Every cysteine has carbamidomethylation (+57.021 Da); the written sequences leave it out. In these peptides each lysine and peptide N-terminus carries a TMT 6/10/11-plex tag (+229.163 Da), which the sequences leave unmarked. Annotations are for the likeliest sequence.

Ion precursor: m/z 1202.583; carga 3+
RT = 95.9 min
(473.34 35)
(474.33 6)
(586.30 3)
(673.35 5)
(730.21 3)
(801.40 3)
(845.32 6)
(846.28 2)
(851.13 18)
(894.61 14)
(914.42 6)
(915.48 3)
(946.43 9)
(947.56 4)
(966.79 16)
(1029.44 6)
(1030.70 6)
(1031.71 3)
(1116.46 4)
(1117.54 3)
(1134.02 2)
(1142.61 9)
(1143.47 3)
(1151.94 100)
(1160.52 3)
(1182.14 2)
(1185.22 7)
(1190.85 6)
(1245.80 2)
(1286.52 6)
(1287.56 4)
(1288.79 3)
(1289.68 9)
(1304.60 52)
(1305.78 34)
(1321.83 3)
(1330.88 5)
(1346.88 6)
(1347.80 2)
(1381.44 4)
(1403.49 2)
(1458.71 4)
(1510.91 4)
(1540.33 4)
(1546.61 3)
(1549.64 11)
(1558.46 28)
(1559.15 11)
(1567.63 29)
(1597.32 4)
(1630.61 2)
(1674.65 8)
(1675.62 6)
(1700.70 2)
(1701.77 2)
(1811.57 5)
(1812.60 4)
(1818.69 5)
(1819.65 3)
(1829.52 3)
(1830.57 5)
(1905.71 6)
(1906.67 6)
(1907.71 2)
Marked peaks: y2 +PK 473.34, y3 +L 586.30, y4 +S 673.35, y6 +GD 845.32, y7 +T 946.43, y9 +DV 1160.52, y10 +E 1289.68, y14 1700.70, y14++ 851.13, y15++ +S 894.61, y17++ +GS 966.79, y21++ 1151.94, y23++ +ST 1245.80, b5 730.21, b6 +A 801.40, b7 +L 914.42, b8 +D 1029.44, b9 +S 1116.46, b11 +ST 1304.60, b13 +PG 1458.71, b15 +SE 1674.65, b17 +GS 1818.69, b18 +S 1905.71, b30++ 1567.63, b11-H2O 1286.52, y9-H2O or y21-H2O++ 1142.61, y2 iso1 474.33, y6 iso1 846.28, b7 iso1 915.48, y7 iso1 947.56, b9 iso1 1117.54, b11 iso1 1305.78, b15 iso1 1675.62, y14 iso1 1701.77, b17 iso1 1819.65, b18 iso1 1906.67
Suggested sequence: AISNDALDSSTPGSEGSSPDAQEDVTGDSLPK
Certainty: 99%
PTMs: only the fixed ones
Calculated mass: 3604.7270 Da

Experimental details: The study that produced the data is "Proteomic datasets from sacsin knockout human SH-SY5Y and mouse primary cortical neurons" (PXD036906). The sample was sourced from Mus musculus. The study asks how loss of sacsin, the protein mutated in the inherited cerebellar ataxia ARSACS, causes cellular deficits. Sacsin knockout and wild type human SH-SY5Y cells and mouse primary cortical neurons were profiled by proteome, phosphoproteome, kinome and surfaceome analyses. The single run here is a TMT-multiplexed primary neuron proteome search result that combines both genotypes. The protein sample was treated with trypsin for digestion. Method used for fragmentation: CID. Low-resolution MS/MS; allow 0.5 m/z on fragment masses.